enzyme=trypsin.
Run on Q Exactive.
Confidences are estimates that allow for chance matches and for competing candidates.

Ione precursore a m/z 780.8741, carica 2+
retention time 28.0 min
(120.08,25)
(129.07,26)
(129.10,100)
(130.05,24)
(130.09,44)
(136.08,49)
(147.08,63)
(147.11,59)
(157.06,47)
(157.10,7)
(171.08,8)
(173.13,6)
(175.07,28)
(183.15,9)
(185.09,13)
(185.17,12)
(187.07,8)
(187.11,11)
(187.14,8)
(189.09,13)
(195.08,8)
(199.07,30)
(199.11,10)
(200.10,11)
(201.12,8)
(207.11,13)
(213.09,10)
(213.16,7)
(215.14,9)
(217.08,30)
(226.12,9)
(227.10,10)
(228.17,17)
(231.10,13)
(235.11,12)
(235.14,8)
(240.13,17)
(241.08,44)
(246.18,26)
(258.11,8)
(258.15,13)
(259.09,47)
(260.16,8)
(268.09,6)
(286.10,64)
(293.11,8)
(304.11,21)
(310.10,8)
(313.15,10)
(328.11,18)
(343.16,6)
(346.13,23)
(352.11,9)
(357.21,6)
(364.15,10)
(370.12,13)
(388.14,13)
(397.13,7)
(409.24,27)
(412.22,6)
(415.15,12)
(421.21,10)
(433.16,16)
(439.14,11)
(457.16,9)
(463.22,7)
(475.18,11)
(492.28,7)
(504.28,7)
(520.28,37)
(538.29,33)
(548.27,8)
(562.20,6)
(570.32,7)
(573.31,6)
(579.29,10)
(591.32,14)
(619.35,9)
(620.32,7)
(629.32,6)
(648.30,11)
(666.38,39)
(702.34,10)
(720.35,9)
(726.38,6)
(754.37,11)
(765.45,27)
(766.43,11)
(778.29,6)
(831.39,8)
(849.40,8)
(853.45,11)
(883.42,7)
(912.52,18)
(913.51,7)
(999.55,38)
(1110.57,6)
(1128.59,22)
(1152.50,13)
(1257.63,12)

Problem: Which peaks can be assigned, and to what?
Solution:
129.10: y1-H2O
286.10: b3-H2O
147.08: a2
147.11: y1
136.08: immonium Y
259.09: int EE
157.06: b2-H2O
130.09: y1-NH3
241.08: int EE-H2O
666.38: y5
999.55: y8
520.28: y4-H2O
538.29: y4
199.07: int SE-H2O
217.08: int SE
175.07: b2
409.24: y3
765.45: y6
246.18: y2
120.08: immonium F
346.13: int SEE
1128.59: y9
304.11: b3
328.11: int SEE-H2O
912.52: y7
240.13: int KE-H2O
228.17: y2-H2O
433.16: b4
231.10: int EE-CO
207.11: int SF-CO
189.09: int SE-CO
370.12: int EEE-H2O
1152.50: b10
258.15: int KE
388.14: int EEE
1257.63: y10
415.15: b4-H2O
235.11: int SF
421.21: int KEY
364.15: int ESF
293.11: int EY
504.28: int FVKE
620.32: y10-H2O++
463.22: int ESFV
778.29: b7-H2O
629.32: y10++
357.21: int VKE
562.20: b5

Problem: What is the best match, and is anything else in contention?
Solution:
1. SSEEESFVKEYVK, very strong

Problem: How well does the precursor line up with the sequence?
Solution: Error in ppm: -1.2 (calculated m/z 780.8750).